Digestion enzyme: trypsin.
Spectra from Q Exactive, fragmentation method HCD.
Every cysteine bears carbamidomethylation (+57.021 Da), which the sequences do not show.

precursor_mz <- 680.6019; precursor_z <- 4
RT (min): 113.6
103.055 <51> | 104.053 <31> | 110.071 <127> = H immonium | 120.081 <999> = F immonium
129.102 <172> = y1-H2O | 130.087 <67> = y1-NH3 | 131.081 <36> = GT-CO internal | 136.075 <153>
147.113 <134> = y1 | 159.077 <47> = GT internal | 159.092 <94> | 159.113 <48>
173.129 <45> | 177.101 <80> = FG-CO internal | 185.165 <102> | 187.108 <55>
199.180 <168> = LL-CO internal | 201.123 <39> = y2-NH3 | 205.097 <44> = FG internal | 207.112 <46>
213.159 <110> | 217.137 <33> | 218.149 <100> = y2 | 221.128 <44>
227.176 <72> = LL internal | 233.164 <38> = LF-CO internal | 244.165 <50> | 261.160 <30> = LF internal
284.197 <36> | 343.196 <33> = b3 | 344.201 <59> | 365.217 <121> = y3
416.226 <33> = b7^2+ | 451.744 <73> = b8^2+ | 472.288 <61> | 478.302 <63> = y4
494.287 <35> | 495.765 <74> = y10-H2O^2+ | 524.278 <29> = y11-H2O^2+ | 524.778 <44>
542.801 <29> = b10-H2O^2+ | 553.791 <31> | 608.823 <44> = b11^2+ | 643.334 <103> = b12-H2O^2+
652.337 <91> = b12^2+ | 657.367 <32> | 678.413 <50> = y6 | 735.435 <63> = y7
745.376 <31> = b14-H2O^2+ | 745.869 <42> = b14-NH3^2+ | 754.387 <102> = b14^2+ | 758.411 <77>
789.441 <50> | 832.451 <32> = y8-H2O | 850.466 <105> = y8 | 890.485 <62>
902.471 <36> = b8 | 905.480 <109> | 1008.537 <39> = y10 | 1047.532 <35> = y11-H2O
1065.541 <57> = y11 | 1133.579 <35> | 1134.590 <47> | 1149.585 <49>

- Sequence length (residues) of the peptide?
  Number of residues: 26.

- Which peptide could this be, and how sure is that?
  KVDHLTHAISNSFGFGGTN[+0.9840]GSLLFAK (very strong)

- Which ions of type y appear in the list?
  y1, y2, y3, y4, y6, y7, y8, y10 and y11.